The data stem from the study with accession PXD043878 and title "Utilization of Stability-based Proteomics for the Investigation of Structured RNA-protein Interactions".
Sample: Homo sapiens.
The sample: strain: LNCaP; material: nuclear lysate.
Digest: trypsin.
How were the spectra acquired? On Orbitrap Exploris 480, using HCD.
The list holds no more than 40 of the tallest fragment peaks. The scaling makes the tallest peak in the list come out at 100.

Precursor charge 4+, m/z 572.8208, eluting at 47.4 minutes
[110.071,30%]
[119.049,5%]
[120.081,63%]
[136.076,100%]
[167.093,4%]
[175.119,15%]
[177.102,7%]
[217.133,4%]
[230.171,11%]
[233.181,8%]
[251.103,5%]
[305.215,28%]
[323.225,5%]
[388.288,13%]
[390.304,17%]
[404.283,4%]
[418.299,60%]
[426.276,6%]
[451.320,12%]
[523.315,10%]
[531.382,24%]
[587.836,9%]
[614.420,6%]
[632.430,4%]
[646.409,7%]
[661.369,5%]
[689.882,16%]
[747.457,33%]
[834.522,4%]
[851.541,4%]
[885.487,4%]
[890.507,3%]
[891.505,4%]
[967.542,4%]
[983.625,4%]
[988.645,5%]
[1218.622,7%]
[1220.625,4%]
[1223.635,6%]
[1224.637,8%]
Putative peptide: (+304.21)-ILTDYGFEGHPFRK(+304.21) 99%
Formula: C95[13C]14H164N22[15N]4O27
Calculated monoisotopic mass: 2287.2610 Da
Explained intensity: 77%
Cleavages seen: 10 of 13
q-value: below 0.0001
Protein: NADH dehydrogenase [ubiquinone] iron-sulfur protein 3, mitochondrial (NDUFS3, O75489)
Residues: 187-200
Order not fixed by the main ion series: G9-H10, P11-R13
What each peak is:
451.320	y1 +K(+304.21)
851.541	y4 +PFR
426.276	y4^2
523.315	y6^2 +GH
587.836	y7^2 +E
661.369	y8^2 +F
689.882	y9^2 +G
418.299	b1 +(+304.21)-I
531.382	b2 +L
632.430	b3 +T
747.457	b4 +D
967.542	b6 +YG
834.522	y4-NH3
614.420	b3-H2O
390.304	a1
110.071	imm H
120.081	imm F
136.076	imm Y
305.215	whole tag